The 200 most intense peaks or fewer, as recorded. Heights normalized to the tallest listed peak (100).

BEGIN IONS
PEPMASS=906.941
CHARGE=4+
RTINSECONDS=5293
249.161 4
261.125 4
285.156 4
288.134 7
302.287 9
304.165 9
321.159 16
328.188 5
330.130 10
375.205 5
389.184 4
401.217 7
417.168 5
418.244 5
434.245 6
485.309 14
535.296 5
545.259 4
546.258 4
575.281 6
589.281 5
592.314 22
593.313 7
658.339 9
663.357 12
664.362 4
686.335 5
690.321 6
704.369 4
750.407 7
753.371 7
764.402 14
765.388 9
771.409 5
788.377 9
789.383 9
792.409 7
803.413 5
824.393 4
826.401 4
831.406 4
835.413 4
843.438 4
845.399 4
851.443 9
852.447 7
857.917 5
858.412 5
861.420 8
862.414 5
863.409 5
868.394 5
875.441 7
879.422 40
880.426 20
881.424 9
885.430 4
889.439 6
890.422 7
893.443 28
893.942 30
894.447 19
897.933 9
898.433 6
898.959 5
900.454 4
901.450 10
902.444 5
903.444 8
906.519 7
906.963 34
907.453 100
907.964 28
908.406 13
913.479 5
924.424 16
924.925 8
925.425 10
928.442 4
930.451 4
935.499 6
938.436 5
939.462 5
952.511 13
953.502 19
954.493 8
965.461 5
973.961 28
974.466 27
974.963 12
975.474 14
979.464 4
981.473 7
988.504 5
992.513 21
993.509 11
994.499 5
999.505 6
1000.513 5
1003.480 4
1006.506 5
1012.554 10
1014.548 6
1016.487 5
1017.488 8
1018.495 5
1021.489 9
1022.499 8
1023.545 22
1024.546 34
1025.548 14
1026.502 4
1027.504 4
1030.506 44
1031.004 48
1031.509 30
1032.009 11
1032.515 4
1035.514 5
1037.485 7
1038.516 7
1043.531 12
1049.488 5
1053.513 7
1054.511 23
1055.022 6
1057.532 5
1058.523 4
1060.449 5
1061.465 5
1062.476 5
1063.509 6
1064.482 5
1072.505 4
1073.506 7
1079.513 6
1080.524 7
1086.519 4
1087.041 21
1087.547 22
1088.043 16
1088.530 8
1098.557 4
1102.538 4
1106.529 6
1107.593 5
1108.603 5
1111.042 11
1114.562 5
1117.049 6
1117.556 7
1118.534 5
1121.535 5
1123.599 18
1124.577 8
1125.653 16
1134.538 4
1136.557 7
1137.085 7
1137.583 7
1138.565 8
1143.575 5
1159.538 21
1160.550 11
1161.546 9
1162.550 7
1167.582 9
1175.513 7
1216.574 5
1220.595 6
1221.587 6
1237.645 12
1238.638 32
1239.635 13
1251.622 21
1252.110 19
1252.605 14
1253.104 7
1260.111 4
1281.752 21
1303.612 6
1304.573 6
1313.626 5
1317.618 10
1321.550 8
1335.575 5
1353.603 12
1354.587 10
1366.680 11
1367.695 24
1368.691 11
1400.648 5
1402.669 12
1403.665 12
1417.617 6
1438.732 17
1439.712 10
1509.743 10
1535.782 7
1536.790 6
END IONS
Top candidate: ANEVDRM[Oxidation]DLVGSVKDSDVIIVDDMIDTAGTLC[Propionamide]K (75%)
Measured neutral mass: 3623.735 Da
Annotated peaks: 321.159 y2, 328.188 int(DLV), 330.130 int(VDD), 389.184 int(TLC[Propionamide]), 434.245 y3, 535.296 y4, 575.281 y5-NH3, 592.314 y5, 593.313 y5 isotope, 663.357 y6, 664.362 y6 isotope, 764.402 y7, 831.406 y15-NH3²⁺, 857.917 b16-H2O²⁺, 858.412 b16-H2O²⁺ isotope, 861.420 y8-H2O, 879.422 y8, 880.426 y8 isotope, 881.424 y8 2nd isotope, 893.443 y25³⁺, 924.424 b17²⁺, 924.925 b17²⁺ isotope, 925.425 b17²⁺ 2nd isotope, 965.461 b18-NH3²⁺, 973.961 b18²⁺, 974.466 b18²⁺ isotope, 974.963 b18²⁺ 2nd isotope, 981.473 y18-H2O²⁺, 992.513 y9, 993.509 y9 isotope, 1021.489 b19-H2O²⁺, 1030.506 b19²⁺, 1031.004 b19²⁺ isotope, 1031.509 b19²⁺ 2nd isotope, 1032.009 b19²⁺ 3rd isotope, 1087.041 b20²⁺, 1087.547 b20²⁺ isotope, 1088.043 b20²⁺ 2nd isotope, 1106.529 y10-NH3, 1136.557 b21²⁺, 1159.538 b10, 1160.550 b10 isotope, 1161.546 b10 2nd isotope, 1162.550 b10 3rd isotope, 1216.574 b11, 1251.622 b23²⁺, 1303.612 b12, 1335.575 y12-H2O, 1353.603 y12, 1402.669 b13, 1403.665 b13 isotope

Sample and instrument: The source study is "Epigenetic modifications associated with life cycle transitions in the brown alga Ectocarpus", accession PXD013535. Material from Ectocarpus siliculosus was analysed. Conditions of this sample: strain: Ec32; material: histones from isolated nuclei; extract: acid-extracted histones, SDS-PAGE gel band, protease digest. Peptides were generated by digestion with trypsin. Fragment spectra were generated by HCD and measured on Q Exactive HF-X.